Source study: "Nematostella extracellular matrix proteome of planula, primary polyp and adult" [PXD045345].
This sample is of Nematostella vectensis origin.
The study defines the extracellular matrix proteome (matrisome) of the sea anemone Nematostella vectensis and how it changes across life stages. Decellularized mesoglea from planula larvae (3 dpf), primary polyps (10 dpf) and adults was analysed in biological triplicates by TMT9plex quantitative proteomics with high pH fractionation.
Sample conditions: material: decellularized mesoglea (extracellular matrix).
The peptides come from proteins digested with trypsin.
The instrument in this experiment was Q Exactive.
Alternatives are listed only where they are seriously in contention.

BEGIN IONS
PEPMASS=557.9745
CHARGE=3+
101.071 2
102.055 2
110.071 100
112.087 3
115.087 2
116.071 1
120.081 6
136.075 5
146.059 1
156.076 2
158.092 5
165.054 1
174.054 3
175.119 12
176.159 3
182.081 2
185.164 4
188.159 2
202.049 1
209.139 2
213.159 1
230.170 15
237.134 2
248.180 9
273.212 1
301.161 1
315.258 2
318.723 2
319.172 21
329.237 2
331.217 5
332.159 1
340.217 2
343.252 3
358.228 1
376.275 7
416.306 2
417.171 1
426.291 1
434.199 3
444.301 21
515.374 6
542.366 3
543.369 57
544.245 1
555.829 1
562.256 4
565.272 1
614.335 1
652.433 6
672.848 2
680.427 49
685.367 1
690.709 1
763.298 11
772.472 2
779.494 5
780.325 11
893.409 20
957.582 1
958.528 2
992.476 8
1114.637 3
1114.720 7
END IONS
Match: [TMT6plex]-TLVHVIW[Dioxidation]QDGSR
Reliability: fairly high, 90%
Molecular formula: C71[13C]4H119N20[15N]O22
Mass error: +4.4 ppm
Explained intensity: 82%
Bonds covered: 10 of 11
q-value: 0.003
Protein: UBC core domain-containing protein (NEMVEDRAFT_v1g198482, A7RKM3)
Protein positions: 480-491
Neutral mass: 1670.902 Da
Fragment ions: 101.071 = immonium Q; 110.071 = immonium H; 112.087 = immonium R-NH3; 158.092 = y1-NH3; 175.119 = y1; 185.164 = internal LV-CO; 209.139 = internal VH-CO; 213.159 = internal LV; 230.170 = whole tag; 237.134 = internal VH; 301.161 = y3-H2O; 319.172 = y3; 331.217 = b1; 332.159 = internal IW[Dioxidation]; 416.306 = a2; 417.171 = y4-NH3; 426.291 = b2-H2O; 434.199 = y4; 444.301 = b2; 515.374 = a3; 543.369 = b3; 544.245 = y5-H2O; 555.829 = b7^2; 562.256 = y5; 565.272 = y9^2; 652.433 = a4; 680.427 = b4; 763.298 = y6-NH3; 779.494 = b5; 780.325 = y6; 893.409 = y7; 992.476 = y8